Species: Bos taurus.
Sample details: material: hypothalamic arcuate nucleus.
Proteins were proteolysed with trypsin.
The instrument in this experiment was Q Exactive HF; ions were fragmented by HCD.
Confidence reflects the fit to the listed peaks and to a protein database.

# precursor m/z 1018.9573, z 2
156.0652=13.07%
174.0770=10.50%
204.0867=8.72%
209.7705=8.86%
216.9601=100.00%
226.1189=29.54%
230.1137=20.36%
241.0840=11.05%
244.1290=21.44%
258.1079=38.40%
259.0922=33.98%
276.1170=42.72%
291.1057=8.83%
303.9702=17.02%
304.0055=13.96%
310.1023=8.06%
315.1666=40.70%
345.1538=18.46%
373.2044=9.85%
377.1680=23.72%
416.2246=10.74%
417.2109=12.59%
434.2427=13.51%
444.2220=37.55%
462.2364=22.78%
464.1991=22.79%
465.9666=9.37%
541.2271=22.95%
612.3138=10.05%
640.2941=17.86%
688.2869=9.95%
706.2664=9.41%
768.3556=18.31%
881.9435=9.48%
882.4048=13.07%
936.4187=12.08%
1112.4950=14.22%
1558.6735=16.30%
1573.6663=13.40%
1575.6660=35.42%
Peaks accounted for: 226.1189 (b(3)-H2O); 230.1137 (internal-TQ); 244.1290 (b(3)); 258.1079 (y(2)-H2O); 259.0922 (y(2)-NH3); 276.1170 (y(2)); 315.1666 (b(4)); 377.1680 (y(3)); 434.2427 (a(5)); 444.2220 (b(5)-H2O); 462.2364 (b(5)); 464.1991 (y(4)); 541.2271 (internal-PAENE); 612.3138 (b(7)-H2O); 640.2941 (internal-PAENEV); 1558.6735 (y(14)-NH3); 1575.6660 (y(14))
Likeliest peptide: GSVAFPAENEVQNTESTQE
P(correct): 90%
Formula: C84H129N23O36
Theoretical neutral mass: 2035.8971 Da
Mass error: +1.5 ppm
Intensity explained: 55%
Cleavages seen: 6 of 18
Taxon: Bos taurus
Order taken from the database: G1-V3, P6-E15, Q18-E19